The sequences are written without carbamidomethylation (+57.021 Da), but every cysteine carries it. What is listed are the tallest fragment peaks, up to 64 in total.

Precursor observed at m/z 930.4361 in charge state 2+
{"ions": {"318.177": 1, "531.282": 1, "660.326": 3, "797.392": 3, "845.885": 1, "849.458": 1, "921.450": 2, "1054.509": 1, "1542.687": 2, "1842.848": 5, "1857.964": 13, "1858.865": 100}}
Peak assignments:
  660.33 y5
  797.39 y6
  1542.69 y13
  921.45 p-18^2
  531.28 y4
  318.18 b3
Match: VAFVCTENAAHEENIR
Chance of being right: 90%
Close rivals: none found
Modifications: only the fixed ones
Elemental formula: C78H122N24O27S
Monoisotopic mass: 1858.8632 Da
Precursor error: -3.0 ppm
Explained intensity: 9%
Bond coverage: 4 of 15
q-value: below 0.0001
Residues the ladder does not order: V1-F3, V4-A10, E13-R16

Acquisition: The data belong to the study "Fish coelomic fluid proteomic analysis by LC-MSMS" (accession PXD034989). The protease used was trypsin. MS used: timsTOF Pro.